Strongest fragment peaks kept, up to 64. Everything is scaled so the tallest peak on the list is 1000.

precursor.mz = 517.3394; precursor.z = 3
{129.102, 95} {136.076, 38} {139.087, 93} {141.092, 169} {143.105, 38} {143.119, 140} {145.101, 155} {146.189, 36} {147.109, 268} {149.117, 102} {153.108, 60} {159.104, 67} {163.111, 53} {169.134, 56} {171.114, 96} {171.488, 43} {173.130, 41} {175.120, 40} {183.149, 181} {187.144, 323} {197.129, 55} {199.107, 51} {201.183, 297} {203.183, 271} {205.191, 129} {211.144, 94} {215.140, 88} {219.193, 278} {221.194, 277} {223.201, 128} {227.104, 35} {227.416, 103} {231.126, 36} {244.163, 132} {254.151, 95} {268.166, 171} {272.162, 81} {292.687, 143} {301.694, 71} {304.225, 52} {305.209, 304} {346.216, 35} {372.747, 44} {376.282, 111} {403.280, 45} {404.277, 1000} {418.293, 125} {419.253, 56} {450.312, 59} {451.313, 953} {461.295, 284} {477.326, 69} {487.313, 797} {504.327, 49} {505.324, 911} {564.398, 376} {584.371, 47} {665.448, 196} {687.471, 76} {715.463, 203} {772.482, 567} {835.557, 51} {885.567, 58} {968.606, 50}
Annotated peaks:
y1: 451.313
y2: 564.398
y3: 665.448
y5: 835.557
b1: 404.277
b2: 505.324
b4: 715.463
b5: 772.482
b6: 885.567
b2-H2O: 487.313
b3-H2O: 584.371
b7-H2O: 968.606
a1: 376.282
a2: 477.326
a4: 687.471
internal-LG: 171.114
internal-PL-CO: 183.149
internal-TP: 199.107
internal-PL: 211.144
internal-PLG: 268.166
intact tag: 305.209
Best hit: [+304.2054]-VTPLGLTLK[+304.2054] (secure, 99%)
Modified residues: an iTRAQ 8-plex tag on the N-terminus and an iTRAQ 8-plex tag on K9
Formula: C58[13C]14H128N16[15N]2O18
Monoisotopic mass: 1549.0064 Da
Species: Capra hircus
Observed mass: 1548.996 Da

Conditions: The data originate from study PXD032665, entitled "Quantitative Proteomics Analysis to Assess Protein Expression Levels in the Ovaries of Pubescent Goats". Sample from Capra hircus. Conditions of this sample: strain: Anhui white goat; material: ovary; itraq mix: prepubertal and pubertal ovaries. Protease for the digest: trypsin. The peptides were measured on Q Exactive HF.